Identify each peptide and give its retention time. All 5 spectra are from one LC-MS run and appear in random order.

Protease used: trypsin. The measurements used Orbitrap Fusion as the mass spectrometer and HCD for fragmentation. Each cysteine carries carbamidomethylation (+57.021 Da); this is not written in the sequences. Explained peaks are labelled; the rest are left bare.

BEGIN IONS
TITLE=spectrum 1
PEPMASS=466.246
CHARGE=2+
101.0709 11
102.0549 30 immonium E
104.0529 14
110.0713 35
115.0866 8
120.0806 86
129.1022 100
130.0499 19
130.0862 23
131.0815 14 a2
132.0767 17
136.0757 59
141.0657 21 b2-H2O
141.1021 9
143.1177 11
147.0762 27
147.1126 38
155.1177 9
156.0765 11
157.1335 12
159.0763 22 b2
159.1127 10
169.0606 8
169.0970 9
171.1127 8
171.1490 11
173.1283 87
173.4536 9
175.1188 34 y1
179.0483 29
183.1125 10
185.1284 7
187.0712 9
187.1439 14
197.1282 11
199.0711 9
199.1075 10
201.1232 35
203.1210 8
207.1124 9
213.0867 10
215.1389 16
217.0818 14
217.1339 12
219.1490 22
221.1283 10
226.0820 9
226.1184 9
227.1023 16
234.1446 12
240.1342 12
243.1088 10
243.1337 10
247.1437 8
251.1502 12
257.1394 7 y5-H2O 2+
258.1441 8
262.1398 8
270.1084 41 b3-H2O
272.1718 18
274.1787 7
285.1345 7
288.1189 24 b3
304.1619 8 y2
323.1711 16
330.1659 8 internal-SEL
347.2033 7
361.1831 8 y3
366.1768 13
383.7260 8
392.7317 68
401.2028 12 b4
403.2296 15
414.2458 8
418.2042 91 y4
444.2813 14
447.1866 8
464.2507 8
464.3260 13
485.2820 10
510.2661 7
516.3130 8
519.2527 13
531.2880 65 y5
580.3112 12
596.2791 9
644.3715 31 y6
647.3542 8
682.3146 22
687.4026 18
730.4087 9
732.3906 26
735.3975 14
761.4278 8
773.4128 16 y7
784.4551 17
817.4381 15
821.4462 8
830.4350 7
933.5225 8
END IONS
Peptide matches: {"ASELLGGER": "99%"}
Recorded at 16.4 min

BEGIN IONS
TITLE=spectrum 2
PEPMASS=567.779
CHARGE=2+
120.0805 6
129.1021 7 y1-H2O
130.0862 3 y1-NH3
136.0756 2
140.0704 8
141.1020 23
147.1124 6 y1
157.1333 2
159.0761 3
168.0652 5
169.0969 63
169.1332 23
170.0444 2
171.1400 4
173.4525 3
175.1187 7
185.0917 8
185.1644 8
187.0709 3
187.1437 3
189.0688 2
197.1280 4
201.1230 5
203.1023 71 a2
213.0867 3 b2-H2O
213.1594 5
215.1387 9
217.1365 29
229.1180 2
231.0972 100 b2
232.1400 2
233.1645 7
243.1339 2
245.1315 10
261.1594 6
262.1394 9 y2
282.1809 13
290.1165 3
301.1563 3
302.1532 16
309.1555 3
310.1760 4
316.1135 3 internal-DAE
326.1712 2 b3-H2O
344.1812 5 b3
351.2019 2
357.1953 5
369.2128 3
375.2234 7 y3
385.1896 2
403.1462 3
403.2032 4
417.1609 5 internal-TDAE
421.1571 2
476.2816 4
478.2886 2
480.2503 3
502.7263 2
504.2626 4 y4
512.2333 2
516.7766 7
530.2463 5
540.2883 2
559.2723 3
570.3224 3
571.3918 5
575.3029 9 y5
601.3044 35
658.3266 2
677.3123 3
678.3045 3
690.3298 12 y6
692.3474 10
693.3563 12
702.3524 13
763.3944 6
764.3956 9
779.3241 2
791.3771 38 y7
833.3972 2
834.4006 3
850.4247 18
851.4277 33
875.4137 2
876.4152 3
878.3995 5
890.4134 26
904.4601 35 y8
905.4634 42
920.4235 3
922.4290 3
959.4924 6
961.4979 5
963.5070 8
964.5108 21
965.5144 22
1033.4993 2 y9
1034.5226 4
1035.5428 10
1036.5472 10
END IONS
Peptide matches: {"TEITDAEIDK": "99%"}
Recorded at 21.4 min

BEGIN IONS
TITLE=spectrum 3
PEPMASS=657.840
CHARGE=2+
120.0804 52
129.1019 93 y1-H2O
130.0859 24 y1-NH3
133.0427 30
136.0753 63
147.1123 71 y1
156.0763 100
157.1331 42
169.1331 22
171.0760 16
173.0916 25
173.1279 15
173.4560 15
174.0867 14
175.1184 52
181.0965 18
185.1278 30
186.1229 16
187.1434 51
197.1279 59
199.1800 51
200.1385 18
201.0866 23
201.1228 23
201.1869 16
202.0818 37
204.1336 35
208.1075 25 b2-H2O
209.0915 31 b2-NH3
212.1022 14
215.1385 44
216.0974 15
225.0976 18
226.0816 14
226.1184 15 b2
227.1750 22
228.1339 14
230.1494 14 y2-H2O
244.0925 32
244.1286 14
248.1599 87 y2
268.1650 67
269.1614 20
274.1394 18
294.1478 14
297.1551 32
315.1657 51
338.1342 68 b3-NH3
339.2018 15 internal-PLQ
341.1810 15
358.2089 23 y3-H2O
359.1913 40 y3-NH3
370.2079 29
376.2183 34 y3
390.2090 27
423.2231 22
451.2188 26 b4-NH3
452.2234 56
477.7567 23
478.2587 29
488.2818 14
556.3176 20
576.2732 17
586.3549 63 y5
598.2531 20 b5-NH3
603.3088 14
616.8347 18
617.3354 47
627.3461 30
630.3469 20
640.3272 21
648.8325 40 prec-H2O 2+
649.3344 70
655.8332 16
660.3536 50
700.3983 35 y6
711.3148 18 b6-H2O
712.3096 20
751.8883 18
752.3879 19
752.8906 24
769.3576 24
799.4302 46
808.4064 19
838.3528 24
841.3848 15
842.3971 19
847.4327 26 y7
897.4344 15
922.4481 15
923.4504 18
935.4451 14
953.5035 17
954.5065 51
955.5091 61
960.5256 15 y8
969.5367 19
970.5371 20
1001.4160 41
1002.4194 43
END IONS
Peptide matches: {"QPELM[+15.9949]NPLQTK": "99%"}
Recorded at 33.3 min

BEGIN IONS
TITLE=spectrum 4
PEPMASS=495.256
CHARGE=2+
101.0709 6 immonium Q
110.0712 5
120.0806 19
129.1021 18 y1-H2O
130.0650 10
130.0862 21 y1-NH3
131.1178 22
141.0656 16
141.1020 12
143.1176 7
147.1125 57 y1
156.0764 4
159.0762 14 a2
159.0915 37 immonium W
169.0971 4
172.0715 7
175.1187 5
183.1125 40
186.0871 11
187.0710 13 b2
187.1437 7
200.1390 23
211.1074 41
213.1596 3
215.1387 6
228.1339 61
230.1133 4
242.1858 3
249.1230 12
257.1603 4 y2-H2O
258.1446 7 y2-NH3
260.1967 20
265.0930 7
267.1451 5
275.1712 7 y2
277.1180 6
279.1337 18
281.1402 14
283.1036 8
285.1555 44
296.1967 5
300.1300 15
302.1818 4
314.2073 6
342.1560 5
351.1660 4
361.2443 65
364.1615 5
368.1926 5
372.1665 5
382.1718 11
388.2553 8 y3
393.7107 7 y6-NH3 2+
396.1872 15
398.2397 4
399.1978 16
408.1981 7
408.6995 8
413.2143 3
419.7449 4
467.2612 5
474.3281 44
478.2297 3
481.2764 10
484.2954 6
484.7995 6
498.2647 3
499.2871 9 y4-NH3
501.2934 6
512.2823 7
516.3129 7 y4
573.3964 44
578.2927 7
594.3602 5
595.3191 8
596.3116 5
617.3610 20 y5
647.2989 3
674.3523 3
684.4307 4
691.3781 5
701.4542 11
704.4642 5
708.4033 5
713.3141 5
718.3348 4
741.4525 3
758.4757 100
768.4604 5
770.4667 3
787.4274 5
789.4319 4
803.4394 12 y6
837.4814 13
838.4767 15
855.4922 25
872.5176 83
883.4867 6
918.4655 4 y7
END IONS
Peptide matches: {"ADWTQLQK": "99%"}
Recorded at 25.3 min

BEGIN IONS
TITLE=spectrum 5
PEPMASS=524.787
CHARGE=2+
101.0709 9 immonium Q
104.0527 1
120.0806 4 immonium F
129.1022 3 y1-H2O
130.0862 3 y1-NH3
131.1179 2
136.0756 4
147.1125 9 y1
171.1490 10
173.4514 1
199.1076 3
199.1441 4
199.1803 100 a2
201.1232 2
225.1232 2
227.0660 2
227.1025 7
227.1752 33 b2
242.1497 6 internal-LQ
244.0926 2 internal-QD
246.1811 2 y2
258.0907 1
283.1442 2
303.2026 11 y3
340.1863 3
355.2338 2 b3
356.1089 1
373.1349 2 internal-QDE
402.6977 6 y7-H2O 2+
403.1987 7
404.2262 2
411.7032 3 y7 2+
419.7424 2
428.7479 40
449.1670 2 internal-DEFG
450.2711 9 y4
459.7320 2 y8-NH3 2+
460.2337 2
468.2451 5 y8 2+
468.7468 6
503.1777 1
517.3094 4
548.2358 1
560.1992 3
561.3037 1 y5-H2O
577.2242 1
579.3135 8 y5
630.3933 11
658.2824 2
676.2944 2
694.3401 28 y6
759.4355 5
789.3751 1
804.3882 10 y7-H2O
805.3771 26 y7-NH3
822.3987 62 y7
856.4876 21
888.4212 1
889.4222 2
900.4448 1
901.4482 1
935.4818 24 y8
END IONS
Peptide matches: {"ILQDEFGVK": "99%"}
Recorded at 35.5 min